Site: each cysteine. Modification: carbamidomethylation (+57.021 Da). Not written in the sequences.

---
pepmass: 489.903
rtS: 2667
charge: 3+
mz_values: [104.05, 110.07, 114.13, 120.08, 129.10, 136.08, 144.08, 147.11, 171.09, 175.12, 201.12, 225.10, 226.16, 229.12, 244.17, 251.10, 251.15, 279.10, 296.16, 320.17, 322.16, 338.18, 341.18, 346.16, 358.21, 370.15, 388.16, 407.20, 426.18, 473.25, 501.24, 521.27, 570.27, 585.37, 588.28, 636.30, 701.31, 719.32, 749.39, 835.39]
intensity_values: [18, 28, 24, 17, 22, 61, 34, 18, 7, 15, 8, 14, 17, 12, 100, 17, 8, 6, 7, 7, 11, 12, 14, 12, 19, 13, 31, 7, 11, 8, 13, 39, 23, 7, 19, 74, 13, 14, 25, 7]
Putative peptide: YSHISMLDYNPK
Confidence: near certain
Elemental formula: C66H98N16O20S; Monoisotopic mass: 1466.6864 Da; Intensity explained: 79%; Cleavages seen: 9 of 11; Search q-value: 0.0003; Precursor neutral mass: 1466.687 Da; Residues whose order the peaks leave open: Y1-S2, S5-M6
Annotated peaks: 244.17 y2, 636.30 y5, 136.08 imm(Y), 521.27 y4, 388.16 b3, 110.07 imm(H), 749.39 y6, 570.27 b5-H2O, 129.10 y1-H2O, 358.21 y3, 104.05 imm(M), 147.11 y1, 251.10 b2, 226.16 y2-H2O, 341.18 y3-NH3, 225.10 SH internal, 719.32 b6, 370.15 b3-H2O, 701.31 b6-H2O, 501.24 b4, 229.12 LD internal, 338.18 SHI internal, 251.15 HI internal, 473.25 a4, 201.12 IS internal, 320.17 SHI-H2O internal, 171.09 y3-NH3++, 279.10 DY internal

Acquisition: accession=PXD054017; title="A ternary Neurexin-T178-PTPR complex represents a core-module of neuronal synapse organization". The study's record names Mus musculus and Rattus norvegicus. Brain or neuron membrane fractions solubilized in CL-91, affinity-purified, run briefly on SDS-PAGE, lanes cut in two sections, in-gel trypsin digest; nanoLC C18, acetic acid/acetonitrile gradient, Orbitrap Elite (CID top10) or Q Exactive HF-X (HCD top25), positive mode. Digestion enzyme: trypsin.